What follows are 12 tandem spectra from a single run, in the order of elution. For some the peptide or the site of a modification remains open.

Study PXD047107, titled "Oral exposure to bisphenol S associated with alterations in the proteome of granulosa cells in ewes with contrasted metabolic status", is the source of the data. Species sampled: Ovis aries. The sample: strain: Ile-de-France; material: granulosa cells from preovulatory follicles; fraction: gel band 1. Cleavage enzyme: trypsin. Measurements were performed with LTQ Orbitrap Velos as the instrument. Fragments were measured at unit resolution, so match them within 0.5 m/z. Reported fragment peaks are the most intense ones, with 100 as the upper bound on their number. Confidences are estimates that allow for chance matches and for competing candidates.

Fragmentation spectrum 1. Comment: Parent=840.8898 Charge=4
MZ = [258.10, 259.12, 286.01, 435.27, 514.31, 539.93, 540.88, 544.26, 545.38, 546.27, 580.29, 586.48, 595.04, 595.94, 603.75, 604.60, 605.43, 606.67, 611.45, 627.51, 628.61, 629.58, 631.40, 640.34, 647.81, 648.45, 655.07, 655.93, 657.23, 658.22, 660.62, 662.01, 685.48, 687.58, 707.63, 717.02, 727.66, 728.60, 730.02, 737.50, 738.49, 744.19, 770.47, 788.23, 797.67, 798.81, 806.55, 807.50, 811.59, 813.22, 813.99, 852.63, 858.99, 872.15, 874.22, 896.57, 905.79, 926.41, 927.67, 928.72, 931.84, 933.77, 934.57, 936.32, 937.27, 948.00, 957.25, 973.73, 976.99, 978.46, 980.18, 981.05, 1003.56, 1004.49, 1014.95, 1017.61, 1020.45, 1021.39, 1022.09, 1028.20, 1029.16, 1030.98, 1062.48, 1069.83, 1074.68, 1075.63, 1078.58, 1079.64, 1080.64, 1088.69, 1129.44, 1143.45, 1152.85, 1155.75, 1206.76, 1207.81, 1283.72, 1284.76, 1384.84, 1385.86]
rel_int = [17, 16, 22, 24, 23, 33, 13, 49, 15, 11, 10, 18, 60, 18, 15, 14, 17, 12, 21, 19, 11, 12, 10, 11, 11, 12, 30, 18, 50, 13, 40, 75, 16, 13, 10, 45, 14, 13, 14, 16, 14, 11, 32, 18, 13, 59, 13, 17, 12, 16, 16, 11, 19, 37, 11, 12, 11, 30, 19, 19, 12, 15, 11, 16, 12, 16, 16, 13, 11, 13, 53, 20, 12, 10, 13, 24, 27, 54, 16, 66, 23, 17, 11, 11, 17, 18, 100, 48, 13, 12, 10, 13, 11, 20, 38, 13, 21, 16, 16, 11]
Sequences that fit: {"E[Methyl]C[Carbamidomethyl]EEIIRNGGETSEM[Oxidation]YLIQPEDSSKPYR": 0.50, "EC[Carbamidomethyl]EE[Methyl]IIRNGGETSEM[Oxidation]YLIQPEDSSKPYR": 0.20, "EC[Carbamidomethyl]E[Methyl]EIIRNGGETSEM[Oxidation]YLIQPEDSSKPYR": 0.20}
Localization is not certain.
Fragment ions (best match): {"y3": 435.27, "y9^2": 539.93, "b4-H2O": 544.26, "b4-H2O isotope": 545.38, "b5-H2O": 657.23, "b5-H2O isotope": 658.22, "y11^2": 660.62, "y12^2": 717.02, "y6": 737.50, "b6-H2O": 770.47, "y14^2": 872.15, "b7-H2O": 926.41, "y16^2": 980.18, "b17^2": 1021.39, "y9": 1078.58, "y9 isotope": 1079.64, "y10": 1206.76, "y10 isotope": 1207.81}

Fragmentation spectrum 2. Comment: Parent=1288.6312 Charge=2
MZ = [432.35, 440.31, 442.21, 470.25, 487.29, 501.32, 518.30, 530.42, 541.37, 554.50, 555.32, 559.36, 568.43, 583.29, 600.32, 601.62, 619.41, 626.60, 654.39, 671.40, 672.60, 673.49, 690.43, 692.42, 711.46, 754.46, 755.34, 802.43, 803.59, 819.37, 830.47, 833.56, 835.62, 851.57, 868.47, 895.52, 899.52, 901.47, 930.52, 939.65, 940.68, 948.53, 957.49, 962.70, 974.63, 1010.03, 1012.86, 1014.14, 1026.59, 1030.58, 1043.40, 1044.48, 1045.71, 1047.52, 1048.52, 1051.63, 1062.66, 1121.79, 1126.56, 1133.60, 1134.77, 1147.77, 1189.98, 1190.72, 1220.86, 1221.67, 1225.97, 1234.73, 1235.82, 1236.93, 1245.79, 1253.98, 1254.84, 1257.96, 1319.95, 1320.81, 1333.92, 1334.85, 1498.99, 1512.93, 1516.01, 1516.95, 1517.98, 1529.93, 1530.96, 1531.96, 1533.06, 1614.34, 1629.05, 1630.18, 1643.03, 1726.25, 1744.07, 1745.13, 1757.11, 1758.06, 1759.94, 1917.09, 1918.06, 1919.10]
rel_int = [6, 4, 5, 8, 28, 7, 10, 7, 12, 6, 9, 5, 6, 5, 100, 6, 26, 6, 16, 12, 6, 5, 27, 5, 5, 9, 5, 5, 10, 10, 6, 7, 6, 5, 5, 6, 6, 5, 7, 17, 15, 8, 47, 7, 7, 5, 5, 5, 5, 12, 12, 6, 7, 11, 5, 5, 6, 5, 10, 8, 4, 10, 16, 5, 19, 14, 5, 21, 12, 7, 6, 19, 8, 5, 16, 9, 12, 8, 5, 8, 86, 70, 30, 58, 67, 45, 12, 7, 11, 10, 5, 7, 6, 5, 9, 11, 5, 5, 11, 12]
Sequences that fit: {"TPC[Carbamidomethyl]TVTC[Propionamide]NIPVVSGKEC[Carbamidomethyl]EEIIR": 0.70}
Fragment ions: {"a4": 432.35, "y4": 530.42, "b5-H2O": 541.37, "b5": 559.36, "y6": 819.37, "y9": 1133.60, "y9 isotope": 1134.77, "y20^2": 1189.98, "y10": 1220.86, "y10 isotope": 1221.67, "b11": 1257.96, "y11": 1319.95, "y11 isotope": 1320.81, "y13-NH3": 1498.99, "y13": 1516.01, "y13 isotope": 1516.95, "y14 or b15": 1629.05, "b16": 1758.06, "y16": 1917.09, "b17": 1918.06, "b17 isotope": 1919.10}

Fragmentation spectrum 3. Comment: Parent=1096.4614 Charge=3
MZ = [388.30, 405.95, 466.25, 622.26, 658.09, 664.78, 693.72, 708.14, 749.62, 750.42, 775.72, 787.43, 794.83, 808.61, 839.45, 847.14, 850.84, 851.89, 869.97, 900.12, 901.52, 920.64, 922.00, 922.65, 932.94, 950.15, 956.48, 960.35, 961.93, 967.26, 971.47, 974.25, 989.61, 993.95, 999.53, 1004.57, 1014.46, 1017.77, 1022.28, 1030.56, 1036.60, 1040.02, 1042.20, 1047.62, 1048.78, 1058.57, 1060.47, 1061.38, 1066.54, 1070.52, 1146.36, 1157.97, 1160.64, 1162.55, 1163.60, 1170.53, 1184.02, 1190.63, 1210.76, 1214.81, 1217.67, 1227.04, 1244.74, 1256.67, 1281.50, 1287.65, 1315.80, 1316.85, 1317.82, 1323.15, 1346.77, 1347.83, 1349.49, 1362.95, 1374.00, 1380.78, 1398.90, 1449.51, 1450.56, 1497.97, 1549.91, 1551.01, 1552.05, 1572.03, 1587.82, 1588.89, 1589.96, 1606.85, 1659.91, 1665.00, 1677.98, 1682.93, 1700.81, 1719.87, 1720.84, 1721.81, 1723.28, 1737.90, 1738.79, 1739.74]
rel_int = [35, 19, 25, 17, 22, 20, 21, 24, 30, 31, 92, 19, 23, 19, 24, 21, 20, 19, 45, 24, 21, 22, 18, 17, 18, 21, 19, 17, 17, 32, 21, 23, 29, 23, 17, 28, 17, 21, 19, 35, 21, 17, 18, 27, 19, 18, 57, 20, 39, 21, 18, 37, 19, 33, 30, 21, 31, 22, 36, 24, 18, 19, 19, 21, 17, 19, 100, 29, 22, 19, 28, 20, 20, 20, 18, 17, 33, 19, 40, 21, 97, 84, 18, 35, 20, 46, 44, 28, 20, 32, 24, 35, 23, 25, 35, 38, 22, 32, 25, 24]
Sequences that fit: {"EYEATLEDC[Carbamidomethyl]C[Carbamidomethyl]AKDDPHAC[Carbamidomethyl]YATVFDKLK with a potassium ion in place of a proton (+37.956 Da) (unlocalised)": 0.40}
Fragment ions: {"y3": 388.30, "y6": 749.62, "y13^2": 775.72, "b14^2": 869.97, "y24^3": 956.48, "b8-H2O": 971.47, "y25^3": 999.53, "b19^2": 1184.02, "b20-H2O^2": 1210.76, "y10": 1244.74, "y11": 1315.80, "y11 isotope": 1316.85, "b24^2": 1450.56, "y13": 1549.91, "y13 isotope": 1551.01, "y14": 1665.00}

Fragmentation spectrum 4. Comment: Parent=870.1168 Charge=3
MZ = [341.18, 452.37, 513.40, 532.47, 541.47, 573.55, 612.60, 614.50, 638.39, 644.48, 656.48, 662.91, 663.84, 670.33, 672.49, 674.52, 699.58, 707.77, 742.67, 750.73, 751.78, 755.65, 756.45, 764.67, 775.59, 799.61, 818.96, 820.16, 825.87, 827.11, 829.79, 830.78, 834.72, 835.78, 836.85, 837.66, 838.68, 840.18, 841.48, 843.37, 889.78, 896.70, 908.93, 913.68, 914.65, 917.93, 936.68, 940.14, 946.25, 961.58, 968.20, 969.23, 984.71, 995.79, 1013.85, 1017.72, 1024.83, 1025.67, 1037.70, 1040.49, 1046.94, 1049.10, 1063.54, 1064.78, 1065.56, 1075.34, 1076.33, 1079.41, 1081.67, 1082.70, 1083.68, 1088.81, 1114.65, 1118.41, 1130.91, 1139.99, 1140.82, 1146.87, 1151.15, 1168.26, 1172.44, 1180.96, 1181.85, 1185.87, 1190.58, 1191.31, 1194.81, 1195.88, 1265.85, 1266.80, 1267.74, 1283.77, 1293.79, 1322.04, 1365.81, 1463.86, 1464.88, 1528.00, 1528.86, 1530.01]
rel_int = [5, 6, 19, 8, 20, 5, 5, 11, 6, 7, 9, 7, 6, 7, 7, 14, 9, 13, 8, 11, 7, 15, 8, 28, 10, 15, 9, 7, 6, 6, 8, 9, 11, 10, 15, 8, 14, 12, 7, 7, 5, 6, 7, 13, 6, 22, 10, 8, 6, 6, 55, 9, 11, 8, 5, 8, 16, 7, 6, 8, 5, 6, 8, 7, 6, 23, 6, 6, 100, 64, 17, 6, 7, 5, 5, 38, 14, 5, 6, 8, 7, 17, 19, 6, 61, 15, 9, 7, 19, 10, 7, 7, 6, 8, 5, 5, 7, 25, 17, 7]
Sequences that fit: {"TKTETITGFQVDAIPANGQTPIQR + a sodium ion in place of a proton (+21.982 Da) (site open)": 0.90}
Fragment ions: {"y4": 513.40, "y10^2": 541.47, "y5": 614.50, "b6-H2O": 656.48, "b12^2": 672.49, "b6": 674.52, "b14-H2O^2": 755.65, "b14^2": 764.67, "b7": 775.59, "y7": 799.61, "y23^3": 836.85, "y8": 913.68, "y8 isotope": 914.65, "y17^2": 917.93, "b9-H2O": 961.58, "y18^2": 968.20, "y9": 984.71, "y19^2": 1024.83, "y20^2": 1075.34, "y10": 1081.67, "y10 isotope": 1082.70, "y21^2": 1139.99, "y22^2": 1190.58, "y11": 1194.81, "y11 isotope": 1195.88, "y12": 1265.85, "y12 isotope": 1266.80, "b14": 1528.00, "b14 isotope": 1528.86}

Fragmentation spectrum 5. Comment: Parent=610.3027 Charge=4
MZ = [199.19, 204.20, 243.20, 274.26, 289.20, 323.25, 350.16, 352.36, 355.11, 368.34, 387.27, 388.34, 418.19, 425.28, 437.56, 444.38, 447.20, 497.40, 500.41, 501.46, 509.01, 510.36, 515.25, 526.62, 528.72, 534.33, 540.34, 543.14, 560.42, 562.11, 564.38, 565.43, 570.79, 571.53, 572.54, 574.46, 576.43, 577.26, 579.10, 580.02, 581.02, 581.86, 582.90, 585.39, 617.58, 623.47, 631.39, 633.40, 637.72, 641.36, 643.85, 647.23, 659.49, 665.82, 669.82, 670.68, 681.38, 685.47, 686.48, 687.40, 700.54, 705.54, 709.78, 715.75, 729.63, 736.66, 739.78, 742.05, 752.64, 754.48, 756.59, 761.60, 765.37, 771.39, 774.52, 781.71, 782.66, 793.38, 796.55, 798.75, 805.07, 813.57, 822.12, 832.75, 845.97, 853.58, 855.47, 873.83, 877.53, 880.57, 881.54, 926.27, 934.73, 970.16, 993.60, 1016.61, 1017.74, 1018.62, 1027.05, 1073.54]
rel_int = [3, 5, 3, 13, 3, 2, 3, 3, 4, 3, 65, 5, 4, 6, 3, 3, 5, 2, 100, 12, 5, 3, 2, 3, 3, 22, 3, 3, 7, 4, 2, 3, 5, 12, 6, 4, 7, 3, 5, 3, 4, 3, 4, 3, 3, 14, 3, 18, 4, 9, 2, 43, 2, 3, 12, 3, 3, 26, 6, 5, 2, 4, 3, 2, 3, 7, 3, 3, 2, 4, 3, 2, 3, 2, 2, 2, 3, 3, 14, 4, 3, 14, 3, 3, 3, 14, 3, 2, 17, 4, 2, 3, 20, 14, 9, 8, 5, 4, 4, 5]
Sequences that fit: {"NC[Carbamidomethyl]E[Methyl]LFEKHGEYGFQNALIVR": 0.40, "NC[Carbamidomethyl]ELFEK[Methyl]HGEYGFQNALIVR": 0.25, "NC[Carbamidomethyl]ELFE[Methyl]KHGEYGFQNALIVR": 0.10, "NC[Carbamidomethyl]ELFEKHGE[Methyl]YGFQNALIVR": 0.10}
Localization is not certain.
Fragment ions (best match): {"y2": 274.26, "y3": 387.27, "y3 isotope": 388.34, "b3": 418.19, "y4": 500.41, "y4 isotope": 501.46, "y5": 571.53, "y5 isotope": 572.54, "b15^3": 623.47, "b16^3": 647.23, "y6": 685.47, "y6 isotope": 686.48, "y7-NH3": 796.55, "y7": 813.57, "b14^2": 877.53, "b15^2": 934.73, "b16^2": 970.16}

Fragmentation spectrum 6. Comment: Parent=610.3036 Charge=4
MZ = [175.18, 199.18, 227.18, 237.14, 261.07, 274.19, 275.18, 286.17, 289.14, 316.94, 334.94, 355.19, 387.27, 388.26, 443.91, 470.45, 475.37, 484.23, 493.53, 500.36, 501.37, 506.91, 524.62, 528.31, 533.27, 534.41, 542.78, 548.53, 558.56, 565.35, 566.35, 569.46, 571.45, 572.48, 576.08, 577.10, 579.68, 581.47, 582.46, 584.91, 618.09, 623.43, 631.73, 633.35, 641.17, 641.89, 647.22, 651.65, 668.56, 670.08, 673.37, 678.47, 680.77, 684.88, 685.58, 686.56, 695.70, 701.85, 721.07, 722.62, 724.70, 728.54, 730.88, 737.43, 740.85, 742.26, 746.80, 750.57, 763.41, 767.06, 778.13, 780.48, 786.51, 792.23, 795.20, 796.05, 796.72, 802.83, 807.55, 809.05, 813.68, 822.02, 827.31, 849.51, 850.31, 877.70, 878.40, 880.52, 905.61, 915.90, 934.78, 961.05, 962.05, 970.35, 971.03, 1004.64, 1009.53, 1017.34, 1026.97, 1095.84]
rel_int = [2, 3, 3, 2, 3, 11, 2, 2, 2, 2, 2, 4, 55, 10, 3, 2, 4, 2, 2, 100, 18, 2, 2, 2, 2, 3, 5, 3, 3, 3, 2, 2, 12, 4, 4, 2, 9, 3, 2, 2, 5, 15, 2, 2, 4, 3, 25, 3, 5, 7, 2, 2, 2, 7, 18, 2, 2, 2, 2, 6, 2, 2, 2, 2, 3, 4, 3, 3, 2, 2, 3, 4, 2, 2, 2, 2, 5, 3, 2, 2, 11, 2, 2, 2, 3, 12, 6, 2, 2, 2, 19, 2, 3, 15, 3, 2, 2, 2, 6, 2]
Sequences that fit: no reliable match

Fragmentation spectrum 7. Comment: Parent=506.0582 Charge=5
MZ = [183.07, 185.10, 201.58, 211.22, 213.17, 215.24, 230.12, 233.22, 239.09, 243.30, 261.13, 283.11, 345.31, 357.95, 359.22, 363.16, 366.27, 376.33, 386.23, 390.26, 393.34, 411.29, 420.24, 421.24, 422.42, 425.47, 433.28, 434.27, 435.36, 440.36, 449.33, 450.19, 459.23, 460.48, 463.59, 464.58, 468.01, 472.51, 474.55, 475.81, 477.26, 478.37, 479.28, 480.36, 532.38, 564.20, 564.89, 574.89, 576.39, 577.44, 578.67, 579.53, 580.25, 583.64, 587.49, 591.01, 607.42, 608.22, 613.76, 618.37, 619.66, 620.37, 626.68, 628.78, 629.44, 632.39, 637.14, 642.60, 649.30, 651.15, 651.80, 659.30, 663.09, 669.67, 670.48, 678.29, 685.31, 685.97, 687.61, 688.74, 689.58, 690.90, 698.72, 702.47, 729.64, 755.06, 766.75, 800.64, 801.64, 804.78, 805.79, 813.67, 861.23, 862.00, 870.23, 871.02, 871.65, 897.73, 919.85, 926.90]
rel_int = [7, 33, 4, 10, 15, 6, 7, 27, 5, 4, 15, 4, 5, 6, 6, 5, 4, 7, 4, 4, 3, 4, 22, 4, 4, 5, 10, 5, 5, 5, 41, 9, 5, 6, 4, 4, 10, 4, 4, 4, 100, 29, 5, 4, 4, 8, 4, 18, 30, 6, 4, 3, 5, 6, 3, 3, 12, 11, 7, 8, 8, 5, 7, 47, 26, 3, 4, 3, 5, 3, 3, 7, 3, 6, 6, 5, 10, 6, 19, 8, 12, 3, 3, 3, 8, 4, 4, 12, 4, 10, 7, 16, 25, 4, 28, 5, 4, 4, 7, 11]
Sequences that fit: {"VLEDSDLKKSDIDEIVLVGGSTR and a calcium ion in place of two protons (+37.947 Da), position not fixed by the fragments": 0.90}
Fragment ions: {"a2": 185.10, "b2": 213.17, "y4": 420.24, "y4 isotope": 421.24, "y5-H2O": 459.23, "y5": 477.26, "y5 isotope": 478.37, "b5-H2O": 564.20, "y6": 576.39, "y6 isotope": 577.44, "y13^2": 687.61, "b14^2": 813.67, "b15^2": 870.23}

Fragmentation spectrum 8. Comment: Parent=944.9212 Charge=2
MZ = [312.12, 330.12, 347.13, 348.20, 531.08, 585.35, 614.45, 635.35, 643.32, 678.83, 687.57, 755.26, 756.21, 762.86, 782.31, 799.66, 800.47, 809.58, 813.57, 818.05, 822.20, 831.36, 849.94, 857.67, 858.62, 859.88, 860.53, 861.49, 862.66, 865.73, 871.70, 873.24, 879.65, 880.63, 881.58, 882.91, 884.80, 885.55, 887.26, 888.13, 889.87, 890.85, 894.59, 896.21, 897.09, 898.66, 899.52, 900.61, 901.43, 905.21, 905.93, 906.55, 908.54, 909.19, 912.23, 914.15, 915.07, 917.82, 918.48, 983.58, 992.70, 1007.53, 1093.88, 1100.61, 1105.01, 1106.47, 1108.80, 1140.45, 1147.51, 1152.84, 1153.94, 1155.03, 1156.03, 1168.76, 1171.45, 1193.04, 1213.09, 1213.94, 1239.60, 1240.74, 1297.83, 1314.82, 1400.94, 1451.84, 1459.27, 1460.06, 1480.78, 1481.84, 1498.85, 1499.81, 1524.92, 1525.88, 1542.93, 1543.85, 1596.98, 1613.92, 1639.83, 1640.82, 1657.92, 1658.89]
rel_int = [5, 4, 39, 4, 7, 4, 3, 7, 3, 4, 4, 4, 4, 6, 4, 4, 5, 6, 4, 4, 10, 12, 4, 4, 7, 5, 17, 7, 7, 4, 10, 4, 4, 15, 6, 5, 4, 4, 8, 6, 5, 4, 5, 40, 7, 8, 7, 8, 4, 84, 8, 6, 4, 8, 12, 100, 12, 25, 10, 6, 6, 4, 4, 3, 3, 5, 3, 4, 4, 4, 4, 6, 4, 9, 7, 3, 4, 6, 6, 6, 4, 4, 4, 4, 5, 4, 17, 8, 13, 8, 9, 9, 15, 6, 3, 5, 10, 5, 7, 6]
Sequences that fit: no reliable match

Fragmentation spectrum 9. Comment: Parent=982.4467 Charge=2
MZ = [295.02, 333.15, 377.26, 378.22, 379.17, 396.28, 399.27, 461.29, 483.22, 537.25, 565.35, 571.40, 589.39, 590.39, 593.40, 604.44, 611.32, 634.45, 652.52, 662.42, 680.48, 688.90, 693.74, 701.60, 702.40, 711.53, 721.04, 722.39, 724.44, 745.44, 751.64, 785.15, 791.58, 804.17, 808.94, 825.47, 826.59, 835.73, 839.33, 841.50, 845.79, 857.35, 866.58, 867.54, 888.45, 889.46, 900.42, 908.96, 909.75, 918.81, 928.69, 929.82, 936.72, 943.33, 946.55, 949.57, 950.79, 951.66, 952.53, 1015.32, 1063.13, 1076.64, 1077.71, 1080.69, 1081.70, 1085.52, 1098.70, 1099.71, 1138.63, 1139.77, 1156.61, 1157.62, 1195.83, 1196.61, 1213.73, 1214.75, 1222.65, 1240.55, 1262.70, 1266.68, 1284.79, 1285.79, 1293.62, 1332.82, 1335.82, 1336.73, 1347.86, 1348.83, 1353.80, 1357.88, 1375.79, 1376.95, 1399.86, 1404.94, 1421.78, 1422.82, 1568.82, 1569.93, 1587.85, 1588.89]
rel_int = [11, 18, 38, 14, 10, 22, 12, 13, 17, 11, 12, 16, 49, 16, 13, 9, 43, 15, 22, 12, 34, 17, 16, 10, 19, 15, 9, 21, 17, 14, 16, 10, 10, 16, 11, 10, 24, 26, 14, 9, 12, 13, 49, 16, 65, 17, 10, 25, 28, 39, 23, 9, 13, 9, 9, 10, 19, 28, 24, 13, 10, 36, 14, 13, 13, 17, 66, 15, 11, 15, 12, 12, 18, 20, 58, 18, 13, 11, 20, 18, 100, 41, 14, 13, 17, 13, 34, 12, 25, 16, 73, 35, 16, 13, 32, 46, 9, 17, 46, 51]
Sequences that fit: no confident match

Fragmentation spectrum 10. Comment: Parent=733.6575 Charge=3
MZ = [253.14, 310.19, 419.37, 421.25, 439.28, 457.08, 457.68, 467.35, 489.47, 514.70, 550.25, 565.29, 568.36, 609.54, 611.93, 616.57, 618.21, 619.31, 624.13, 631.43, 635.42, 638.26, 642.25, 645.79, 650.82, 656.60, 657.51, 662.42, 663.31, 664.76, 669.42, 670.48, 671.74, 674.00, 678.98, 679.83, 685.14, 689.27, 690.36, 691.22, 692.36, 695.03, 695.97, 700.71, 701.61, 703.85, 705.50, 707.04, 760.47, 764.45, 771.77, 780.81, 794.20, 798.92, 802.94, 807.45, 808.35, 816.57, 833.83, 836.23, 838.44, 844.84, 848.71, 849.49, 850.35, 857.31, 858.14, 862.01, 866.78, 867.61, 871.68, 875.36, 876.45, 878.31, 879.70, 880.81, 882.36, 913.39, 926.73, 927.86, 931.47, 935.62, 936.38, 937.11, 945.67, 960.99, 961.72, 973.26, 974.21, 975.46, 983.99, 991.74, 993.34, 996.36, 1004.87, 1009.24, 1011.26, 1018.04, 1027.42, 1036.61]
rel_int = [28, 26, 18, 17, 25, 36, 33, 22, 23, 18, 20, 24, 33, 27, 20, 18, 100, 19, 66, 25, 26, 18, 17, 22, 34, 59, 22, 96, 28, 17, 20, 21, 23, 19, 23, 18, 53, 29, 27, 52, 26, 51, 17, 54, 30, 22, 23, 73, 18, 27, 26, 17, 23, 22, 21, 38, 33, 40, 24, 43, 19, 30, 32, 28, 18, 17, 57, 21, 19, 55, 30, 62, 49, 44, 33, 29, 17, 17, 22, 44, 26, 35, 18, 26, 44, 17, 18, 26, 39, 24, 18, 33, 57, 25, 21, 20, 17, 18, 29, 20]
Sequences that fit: {"VDDHTLTSSNTDFAFSLYK plus a calcium ion in place of two protons (+37.947 Da), site not determined": 0.90}
Protein: Serpin domain-containing protein (JEQ12_008022, A0A835ZPL0)
Protein positions: 35-53
Fragment ions: {"y2": 310.19, "b5-H2O": 550.25, "y9^2": 565.29, "b5": 568.36, "y16^3": 624.13, "y17^3 or b12^2": 662.42, "b14^2": 771.77, "y14^2": 816.57, "y7": 875.36, "y16^2": 935.62, "b17^2": 945.67, "y17^2": 993.34}

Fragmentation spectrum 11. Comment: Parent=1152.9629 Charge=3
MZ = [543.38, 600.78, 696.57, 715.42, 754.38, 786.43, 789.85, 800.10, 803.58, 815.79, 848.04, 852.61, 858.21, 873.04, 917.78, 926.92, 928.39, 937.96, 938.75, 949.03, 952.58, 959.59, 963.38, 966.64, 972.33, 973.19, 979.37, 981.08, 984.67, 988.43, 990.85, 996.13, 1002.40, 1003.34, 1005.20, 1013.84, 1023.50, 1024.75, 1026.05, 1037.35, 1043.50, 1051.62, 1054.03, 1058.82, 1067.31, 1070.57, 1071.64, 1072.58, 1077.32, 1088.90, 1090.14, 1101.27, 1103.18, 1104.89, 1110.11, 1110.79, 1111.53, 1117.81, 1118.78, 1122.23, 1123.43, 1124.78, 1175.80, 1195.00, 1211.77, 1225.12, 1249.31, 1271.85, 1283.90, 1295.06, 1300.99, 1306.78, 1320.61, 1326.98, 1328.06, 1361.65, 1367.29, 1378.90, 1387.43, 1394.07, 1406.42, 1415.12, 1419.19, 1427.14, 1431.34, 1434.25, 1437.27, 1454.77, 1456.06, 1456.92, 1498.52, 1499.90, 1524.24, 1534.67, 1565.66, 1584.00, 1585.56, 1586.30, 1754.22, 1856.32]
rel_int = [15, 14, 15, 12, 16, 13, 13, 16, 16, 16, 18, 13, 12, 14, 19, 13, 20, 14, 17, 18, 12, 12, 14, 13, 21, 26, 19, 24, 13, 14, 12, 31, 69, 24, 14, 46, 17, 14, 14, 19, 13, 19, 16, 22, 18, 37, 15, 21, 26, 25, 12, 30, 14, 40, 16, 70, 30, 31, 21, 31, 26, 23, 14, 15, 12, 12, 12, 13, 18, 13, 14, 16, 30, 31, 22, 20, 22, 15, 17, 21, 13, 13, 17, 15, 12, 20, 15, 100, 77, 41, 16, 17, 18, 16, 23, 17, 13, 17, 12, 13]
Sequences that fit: {"EVVPRPRPGVTEATITGLEPGTEYTIQVIALK + a sodium ion in place of a proton (+21.982 Da) (site open)": 0.35}
Fragment ions: {"y5": 543.38, "b16^2": 852.61, "y18^2": 984.67, "b9": 988.43, "b19^2": 1002.40, "y20^2": 1070.57, "b26^2": 1394.07, "y13": 1454.77, "y14": 1584.00}

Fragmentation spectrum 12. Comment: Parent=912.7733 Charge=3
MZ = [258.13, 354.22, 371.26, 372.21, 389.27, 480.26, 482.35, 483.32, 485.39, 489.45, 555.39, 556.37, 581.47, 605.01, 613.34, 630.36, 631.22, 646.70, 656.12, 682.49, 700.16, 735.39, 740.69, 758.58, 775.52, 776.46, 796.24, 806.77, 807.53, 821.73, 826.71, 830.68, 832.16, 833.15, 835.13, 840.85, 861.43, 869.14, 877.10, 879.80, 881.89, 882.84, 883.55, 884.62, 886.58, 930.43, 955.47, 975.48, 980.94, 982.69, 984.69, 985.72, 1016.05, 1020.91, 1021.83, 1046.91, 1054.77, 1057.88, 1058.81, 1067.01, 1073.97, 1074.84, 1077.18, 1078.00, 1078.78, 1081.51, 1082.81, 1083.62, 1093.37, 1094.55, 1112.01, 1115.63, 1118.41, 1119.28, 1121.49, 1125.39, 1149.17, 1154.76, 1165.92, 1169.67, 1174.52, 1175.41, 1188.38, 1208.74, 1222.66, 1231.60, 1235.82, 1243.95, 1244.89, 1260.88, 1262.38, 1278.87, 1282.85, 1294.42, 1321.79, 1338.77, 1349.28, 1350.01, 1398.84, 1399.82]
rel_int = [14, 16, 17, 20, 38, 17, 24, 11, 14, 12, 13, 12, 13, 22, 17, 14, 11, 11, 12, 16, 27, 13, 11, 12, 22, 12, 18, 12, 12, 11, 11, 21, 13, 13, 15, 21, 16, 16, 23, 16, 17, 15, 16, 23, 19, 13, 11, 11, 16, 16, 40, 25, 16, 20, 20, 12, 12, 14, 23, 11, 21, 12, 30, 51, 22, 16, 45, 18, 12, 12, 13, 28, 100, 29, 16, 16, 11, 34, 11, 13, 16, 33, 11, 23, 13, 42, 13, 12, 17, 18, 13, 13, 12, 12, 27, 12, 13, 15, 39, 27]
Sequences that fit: no confident match